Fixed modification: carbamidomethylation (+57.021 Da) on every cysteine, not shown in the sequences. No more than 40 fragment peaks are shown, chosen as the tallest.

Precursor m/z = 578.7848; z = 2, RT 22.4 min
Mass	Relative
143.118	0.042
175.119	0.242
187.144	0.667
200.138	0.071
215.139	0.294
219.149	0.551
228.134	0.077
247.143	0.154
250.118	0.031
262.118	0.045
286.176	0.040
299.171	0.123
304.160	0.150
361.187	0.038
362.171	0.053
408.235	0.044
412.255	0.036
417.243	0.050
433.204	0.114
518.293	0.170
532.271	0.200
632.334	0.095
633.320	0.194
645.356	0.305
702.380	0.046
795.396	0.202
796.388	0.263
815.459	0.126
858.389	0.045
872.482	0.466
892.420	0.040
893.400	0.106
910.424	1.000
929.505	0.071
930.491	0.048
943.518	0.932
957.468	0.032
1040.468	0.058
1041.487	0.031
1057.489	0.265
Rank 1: VFNYN[Deamidated]TLER 60%; VFN[Deamidated]YNTLER 40%
The doubt is over which residue is modified.
Species: Homo sapiens; Neutral mass: 1155.555 Da
Assigned peaks, assuming the first:
y1 175.119
int(TL-CO) 187.144
int(TL) 215.139
a2 219.149
b2 247.143
int(FN) 262.118
y2 304.160
b3 361.187
y3 417.243
y4 518.293
y5 633.320
y6 796.388
y7-H2O 892.420
y7-NH3 893.400
y7 910.424
y8-NH3 1040.468
y8 1057.489

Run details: The sample was taken from Homo sapiens. Digested with trypsin. Fragmentation was done with HCD.